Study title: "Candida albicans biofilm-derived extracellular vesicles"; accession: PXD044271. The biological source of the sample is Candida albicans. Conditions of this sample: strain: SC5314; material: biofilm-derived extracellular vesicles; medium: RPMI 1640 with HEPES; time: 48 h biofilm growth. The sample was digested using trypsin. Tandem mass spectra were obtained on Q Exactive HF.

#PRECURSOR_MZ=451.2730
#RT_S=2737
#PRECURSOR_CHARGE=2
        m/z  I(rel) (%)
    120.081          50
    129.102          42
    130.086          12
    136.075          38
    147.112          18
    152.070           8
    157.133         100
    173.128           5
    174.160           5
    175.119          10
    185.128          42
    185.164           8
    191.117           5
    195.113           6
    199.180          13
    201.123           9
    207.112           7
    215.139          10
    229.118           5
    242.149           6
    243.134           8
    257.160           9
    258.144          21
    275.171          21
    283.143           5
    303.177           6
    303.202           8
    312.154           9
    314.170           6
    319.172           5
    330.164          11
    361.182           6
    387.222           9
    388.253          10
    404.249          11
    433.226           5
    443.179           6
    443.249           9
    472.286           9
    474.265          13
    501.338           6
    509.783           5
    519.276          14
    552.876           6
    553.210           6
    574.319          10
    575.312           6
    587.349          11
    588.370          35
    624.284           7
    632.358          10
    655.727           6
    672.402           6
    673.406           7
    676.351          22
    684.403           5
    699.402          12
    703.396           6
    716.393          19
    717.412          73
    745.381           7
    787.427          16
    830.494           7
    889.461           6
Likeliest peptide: ALESLIQK, 99%
PTMs: none; Molecular formula: C40H72N10O13; Calculated monoisotopic mass: 900.5280 Da; Error: +3.8 ppm; Explained intensity: 54%; Backbone bonds with an ion: 7 of 7; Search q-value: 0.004; Taxon: Candida albicans; Order not shown by the fragments: none
Peak assignments:
ion	m/z
y1-H2O	129.102
y1-NH3	130.086
y1	147.112
a2	157.133
internal SL-CO	173.128
b2	185.128
internal SL	201.123
internal LE-CO	215.139
internal IQ	242.149
internal LE	243.134
y2-H2O	257.160
y2-NH3	258.144
y2	275.171
internal LES-H2O	312.154
b3	314.170
internal LES	330.164
y3	388.253
internal LESL	443.249
y4	501.338
y5	588.370
y6-H2O	699.402
y6	717.412
y7	830.494